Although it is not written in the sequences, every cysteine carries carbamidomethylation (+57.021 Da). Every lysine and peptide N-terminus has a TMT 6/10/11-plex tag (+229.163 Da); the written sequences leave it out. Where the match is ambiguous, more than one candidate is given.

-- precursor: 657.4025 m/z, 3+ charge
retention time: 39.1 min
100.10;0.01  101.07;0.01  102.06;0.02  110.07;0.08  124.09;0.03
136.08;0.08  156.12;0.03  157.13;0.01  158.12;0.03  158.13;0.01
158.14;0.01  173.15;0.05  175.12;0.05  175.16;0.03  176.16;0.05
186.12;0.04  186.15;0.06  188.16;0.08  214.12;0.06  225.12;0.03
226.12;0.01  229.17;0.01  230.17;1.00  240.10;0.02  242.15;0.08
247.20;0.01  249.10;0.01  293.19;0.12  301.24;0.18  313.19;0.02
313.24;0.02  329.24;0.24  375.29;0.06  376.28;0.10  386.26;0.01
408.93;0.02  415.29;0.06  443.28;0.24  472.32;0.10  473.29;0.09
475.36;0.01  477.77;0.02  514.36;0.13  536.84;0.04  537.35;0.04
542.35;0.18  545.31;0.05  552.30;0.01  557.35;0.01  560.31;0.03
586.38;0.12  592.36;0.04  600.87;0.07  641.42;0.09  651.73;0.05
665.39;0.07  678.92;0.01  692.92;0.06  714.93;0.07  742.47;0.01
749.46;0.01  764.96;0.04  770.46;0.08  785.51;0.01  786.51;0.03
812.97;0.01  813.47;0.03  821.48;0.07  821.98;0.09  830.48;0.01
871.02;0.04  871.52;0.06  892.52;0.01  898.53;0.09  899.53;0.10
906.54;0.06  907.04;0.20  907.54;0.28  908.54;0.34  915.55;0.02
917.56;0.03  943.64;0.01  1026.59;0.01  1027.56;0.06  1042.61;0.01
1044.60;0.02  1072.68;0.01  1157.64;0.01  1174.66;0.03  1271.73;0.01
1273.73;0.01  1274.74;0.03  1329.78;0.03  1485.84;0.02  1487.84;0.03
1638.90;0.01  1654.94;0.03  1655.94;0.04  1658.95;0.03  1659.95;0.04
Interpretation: VNVVEQEKID[Dehydrated]K
Estimated probability: 0.90
Molecular formula: C80[13C]12H155N18[15N]3O25 | Calculated mass: 1969.1817 Da | Precursor error: +2.0 ppm | Cleavages seen: 10 of 10 | Measured neutral mass: 1969.186 Da
Peak identities: y1 = 376.28; y2 = 473.29; y3 = 586.38; y4 = 943.64; y4++ = 472.32; y5 = 1072.68; y5++ = 536.84; y6++ = 600.87; y7 = 1329.78; y7++ = 665.39; y8++ = 714.93; y10++ = 821.48; b1 = 329.24; b2 = 443.28; b3 = 542.35; b4 = 641.42; b5 = 770.46; b6 = 898.53; b7 = 1027.56; b8++ = 692.92; b9++ = 749.46; y6-NH3++ = 592.36; y10-NH3++ = 812.97; a1 = 301.24; a2 = 415.29; a3 = 514.36; a5 = 742.47; prec-NH3+++ = 651.73; int. NVV = 313.19; immonium Q = 101.07; immonium E = 102.06; tag ion = 230.17; y5++ isotope = 537.35; y10-NH3++ isotope = 813.47; y10++ isotope = 821.98

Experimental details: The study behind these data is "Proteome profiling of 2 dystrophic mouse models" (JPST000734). Source species: Mus musculus. Sample conditions: strain: C57BL/6 background; material: tibialis anterior muscle; health: mixed: healthy and Duchenne muscular dystrophy models; time: 16 weeks of age; multiplexed genotypes: wild type, mdx, mdx52 (3 mice each); fraction: IEF fraction 67. Proteins were proteolysed with trypsin. The spectra come from Q Exactive, and fragmentation was by HCD.